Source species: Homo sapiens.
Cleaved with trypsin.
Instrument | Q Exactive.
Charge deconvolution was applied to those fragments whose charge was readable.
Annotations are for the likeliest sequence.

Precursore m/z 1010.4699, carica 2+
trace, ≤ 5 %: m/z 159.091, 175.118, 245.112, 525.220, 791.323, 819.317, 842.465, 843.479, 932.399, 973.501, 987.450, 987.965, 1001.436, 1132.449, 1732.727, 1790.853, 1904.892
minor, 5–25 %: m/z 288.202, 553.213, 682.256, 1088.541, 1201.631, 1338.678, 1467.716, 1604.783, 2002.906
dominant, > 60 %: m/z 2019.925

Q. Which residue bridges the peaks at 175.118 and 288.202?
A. Subtraction gives 113.084, which matches the residue mass of leucine or isoleucine (L/I) (113.084).

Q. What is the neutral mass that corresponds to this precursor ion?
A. Multiplying (m/z − 1.00728) by 2 gives a neutral mass of 2018.925 Da.

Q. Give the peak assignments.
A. W immonium (159.091), y1 (175.118), y2 (288.202), a4 (525.220), b4 (553.213), b5 (682.256), a6 (791.323), b6 (819.317), y7 (842.465), b7 (932.399), y8 (973.501), y9 (1088.541), y10 (1201.631), y11 (1338.678), y12 (1467.716), y13 (1604.783), b14 (1732.727), y14 (1790.853), y15 (1904.892), precursor (2019.925)

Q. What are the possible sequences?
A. DNWHEHIS[+27.9949]MPLQTDLR (90%)

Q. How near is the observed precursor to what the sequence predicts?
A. Calculation gives m/z 1010.4707, hence an error of -0.8 ppm.

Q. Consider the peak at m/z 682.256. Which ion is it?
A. m/z 682.256 is labelled b5, which refers to the first 5 residues (DNWHE), charge 1+.